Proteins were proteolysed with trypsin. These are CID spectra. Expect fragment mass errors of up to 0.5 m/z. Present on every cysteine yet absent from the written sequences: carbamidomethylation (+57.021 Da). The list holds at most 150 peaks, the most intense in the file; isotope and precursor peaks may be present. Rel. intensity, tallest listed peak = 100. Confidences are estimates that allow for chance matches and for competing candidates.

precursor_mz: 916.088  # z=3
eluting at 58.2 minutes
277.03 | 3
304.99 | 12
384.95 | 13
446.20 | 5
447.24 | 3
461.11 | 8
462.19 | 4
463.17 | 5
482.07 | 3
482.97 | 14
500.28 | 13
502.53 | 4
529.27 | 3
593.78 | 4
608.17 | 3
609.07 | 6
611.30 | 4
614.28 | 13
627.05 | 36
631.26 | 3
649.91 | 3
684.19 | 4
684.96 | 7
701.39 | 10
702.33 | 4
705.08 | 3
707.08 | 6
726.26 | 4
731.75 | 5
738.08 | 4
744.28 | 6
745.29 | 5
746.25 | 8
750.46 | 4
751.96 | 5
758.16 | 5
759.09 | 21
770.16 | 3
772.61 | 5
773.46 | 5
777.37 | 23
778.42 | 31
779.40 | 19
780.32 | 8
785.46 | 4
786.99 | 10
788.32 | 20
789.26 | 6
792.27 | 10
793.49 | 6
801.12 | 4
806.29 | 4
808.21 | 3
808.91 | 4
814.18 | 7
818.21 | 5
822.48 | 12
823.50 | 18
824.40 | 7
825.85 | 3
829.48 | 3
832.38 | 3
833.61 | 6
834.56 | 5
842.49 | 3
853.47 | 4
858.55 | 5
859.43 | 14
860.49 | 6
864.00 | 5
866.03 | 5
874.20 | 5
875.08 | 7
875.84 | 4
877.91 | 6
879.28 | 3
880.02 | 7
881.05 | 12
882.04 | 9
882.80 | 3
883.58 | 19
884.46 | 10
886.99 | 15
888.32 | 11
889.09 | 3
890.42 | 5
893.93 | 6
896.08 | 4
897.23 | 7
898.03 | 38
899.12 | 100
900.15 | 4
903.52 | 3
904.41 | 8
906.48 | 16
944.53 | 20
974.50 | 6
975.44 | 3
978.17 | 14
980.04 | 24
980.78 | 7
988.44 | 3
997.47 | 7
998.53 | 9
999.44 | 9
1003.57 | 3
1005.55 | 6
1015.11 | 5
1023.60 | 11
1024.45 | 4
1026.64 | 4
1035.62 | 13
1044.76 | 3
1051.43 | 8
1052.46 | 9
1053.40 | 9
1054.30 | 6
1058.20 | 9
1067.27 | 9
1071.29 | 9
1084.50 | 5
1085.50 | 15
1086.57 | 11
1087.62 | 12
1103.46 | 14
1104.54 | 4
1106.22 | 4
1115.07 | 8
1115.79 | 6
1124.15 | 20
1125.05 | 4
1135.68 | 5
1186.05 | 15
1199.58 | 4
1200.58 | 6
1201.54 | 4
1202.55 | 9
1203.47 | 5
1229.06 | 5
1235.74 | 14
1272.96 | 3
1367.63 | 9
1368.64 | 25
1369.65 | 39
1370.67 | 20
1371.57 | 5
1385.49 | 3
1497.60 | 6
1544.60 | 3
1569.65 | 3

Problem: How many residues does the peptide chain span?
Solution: Residues: 24.

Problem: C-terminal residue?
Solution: R, arginine.

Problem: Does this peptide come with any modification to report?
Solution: No reportable modification.

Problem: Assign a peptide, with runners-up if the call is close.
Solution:
  LYVTEADPEHEPYVEDASSNPLDR [near certain, 99%]

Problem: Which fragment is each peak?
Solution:
mz,ion
277.03,b2+
500.28,y4+
614.28,y5+
701.39,y6+
702.33,y6+ isotope
788.32,y7+
789.26,y7+ isotope
792.27,b7+
822.48,b14++
859.43,y8+
860.49,y8+ isotope
886.99,b15++
944.53,b16++
974.50,y9+
975.44,y9+ isotope
978.17,y17++
980.04,b17++
1023.60,b18++
1035.62,y18++
1058.20,b19-H2O++
1067.27,b19++
1071.29,y19++
1085.50,y10-H2O+
1086.57,y10-H2O+ isotope
1103.46,y10+
1104.54,y10+ isotope
1124.15,b20++
1186.05,y21++
1202.55,y11+
1203.47,y11+ isotope
1235.74,y22++
1544.60,b13+

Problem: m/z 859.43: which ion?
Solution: Ion y8+ is the peak at m/z 859.43: the last 8 residues (ASSNPLDR), charge 1+.

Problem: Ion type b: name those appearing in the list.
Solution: b2, b7, b13, b14, b15, b16, b17, b18, b19 and b20.

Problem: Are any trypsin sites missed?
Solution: Zero missed sites.